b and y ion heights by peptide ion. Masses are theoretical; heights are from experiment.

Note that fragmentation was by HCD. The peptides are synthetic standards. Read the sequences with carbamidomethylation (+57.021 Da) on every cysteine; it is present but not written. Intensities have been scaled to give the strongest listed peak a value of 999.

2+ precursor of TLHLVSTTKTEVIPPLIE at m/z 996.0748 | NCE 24
261.145=10 = y2 / 352.198=40 = b3
465.282=40 = b4 / 471.281=30 = y4
564.350=60 = b5 / 568.334=999 = y5
651.382=10 = b6 / 681.418=30 = y6
712.411=20 = b13^2 / 760.938=40 = b14^2
809.464=40 = b15^2 / 866.006=110 = b16^2
889.009=30 = y16^2 / 922.548=110 = b17^2
1310.731=40 = b12 / 1423.816=450 = b13
1427.799=30 = y13 / 1526.868=10 = y14

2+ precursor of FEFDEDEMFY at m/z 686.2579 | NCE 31
182.081=999 = y1 / 277.118=390 = b2
329.150=400 = y2 / 424.187=60 = b3
539.214=60 = b4 / 668.256=70 = b5
783.283=110 = b6 / 912.326=130 = b7
1043.366=80 = b8

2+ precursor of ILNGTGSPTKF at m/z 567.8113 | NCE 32
166.086=230 = y1 / 227.175=330 = b2
294.181=120 = y2 / 341.218=50 = b3
395.229=30 = y3 / 492.282=400 = y4
511.269=10 = y10^2 / 579.314=60 = y5
636.335=180 = y6 / 737.383=80 = y7
794.404=350 = y8 / 908.447=999 = y9
1021.531=290 = y10

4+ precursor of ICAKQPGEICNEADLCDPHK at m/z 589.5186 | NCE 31
147.113=160 = y1 / 191.116=50 = y3^2
274.122=320 = b2 / 284.172=150 = y2
328.645=40 = y5^2 / 345.159=40 = b3
381.224=949 = y3 / 385.187=180 = y6^2
442.718=300 = b8^2 / 473.254=70 = b4
478.219=40 = y8^2 / 496.251=160 = y4
499.260=180 = b9^2 / 579.276=120 = b10^2
599.761=50 = y10^2 / 601.313=270 = b5
636.297=60 = b11^2 / 656.282=420 = y5
679.777=230 = y11^2 / 700.818=110 = b12^2
736.337=60 = b13^2 / 769.366=400 = y6
877.877=230 = y15^2 / 884.393=999 = y7
955.430=480 = y8 / 997.514=110 = b9
1084.473=120 = y9 / 1198.516=150 = y10
1358.546=50 = y11

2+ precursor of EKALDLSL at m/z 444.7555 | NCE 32
132.102=999 = y1 / 219.134=619 = y2
258.145=100 = b2 / 329.182=110 = b3
442.266=80 = b4 / 557.293=200 = b5
670.377=70 = b6 / 757.409=60 = b7

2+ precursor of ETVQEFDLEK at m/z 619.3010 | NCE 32
147.113=270 = y1 / 231.098=320 = b2
276.155=310 = y2 / 326.171=40 = y5^2
330.166=30 = b3 / 389.239=430 = y3
454.722=60 = y7^2 / 458.225=20 = b4
504.266=470 = y4 / 587.267=20 = b5
651.335=749 = y5 / 734.336=10 = b6
780.377=999 = y6 / 908.436=609 = y7
1007.504=350 = y8 / 1108.552=40 = y9

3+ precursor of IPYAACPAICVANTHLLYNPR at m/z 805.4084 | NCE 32
175.119=50 = y1 / 211.144=330 = b2
272.172=230 = y2 / 374.207=140 = b3
386.215=230 = y3 / 445.245=150 = b4
456.756=100 = y7^2 / 507.280=30 = y8^2
516.282=130 = b5 / 549.278=270 = y4
564.301=40 = y9^2 / 599.820=80 = y10^2
649.354=40 = y11^2 / 662.362=500 = y5
676.312=140 = b6 / 729.370=190 = y12^2
773.365=30 = b7 / 775.446=400 = y6
785.912=130 = y13^2 / 820.390=50 = b15^2
821.430=110 = y14^2 / 844.402=150 = b8
869.956=999 = y15^2 / 876.932=30 = b16^2
912.505=350 = y7 / 933.474=20 = b17^2
949.972=330 = y16^2 / 957.486=100 = b9
985.490=160 = y17^2 / 1013.553=170 = y8
1021.009=190 = y18^2 / 1102.541=130 = y19^2
1117.517=40 = b10 / 1127.596=290 = y9
1151.067=50 = y20^2 / 1198.633=440 = y10
1297.701=170 = y11 / 1457.732=370 = y12
1570.816=80 = y13 / 1641.853=30 = y14
1738.906=110 = y15

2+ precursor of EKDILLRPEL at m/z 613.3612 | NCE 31
132.102=190 = y1 / 258.145=130 = b2
358.197=220 = y3 / 373.172=230 = b3
486.256=90 = b4 / 514.298=400 = y4
547.814=80 = b9^2 / 548.840=130 = y9^2
599.340=90 = b5 / 627.382=709 = y5
740.466=879 = y6 / 853.551=390 = y7
868.525=140 = b7 / 968.578=999 = y8